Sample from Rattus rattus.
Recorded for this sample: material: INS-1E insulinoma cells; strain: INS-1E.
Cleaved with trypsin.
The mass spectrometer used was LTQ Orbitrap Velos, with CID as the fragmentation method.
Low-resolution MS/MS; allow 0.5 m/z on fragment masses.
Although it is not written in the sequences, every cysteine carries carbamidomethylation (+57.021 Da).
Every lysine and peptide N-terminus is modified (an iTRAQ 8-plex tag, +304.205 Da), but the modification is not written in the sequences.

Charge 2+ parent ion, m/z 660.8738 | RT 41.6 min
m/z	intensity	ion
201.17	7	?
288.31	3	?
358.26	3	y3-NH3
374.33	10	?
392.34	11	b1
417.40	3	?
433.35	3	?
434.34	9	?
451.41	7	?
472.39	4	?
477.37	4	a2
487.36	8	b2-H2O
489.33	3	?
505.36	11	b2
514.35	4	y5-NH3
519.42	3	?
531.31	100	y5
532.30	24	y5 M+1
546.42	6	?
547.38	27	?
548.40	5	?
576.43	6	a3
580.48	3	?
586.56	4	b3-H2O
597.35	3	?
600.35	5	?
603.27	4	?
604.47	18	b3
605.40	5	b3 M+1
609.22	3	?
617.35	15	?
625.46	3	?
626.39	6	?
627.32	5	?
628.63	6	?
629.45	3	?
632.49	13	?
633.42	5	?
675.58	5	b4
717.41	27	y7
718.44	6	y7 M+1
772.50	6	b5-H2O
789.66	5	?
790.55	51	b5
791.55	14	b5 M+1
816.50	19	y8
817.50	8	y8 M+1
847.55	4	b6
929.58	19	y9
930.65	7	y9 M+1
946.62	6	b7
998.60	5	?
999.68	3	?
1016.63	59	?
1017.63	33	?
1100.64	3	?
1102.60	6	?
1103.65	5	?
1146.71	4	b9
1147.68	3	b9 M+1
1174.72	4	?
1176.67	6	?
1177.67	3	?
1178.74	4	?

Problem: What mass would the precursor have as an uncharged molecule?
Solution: A neutral mass of 1319.733 Da follows from (m/z − 1.00728) × 2.

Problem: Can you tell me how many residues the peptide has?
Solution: It contains 10 residues.

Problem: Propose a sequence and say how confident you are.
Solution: SLVADGVAER (prob. 99%)

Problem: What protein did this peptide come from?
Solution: InaD-like protein (Patj, F1MAD2, Rattus norvegicus), residues 719 to 728 (not unique: other genes encoding it, 1).

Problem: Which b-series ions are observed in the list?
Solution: b1, b2, b3, b4, b5, b6, b7 and b9.

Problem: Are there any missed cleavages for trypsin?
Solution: No missed sites.

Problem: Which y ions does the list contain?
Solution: y5, y7, y8 and y9.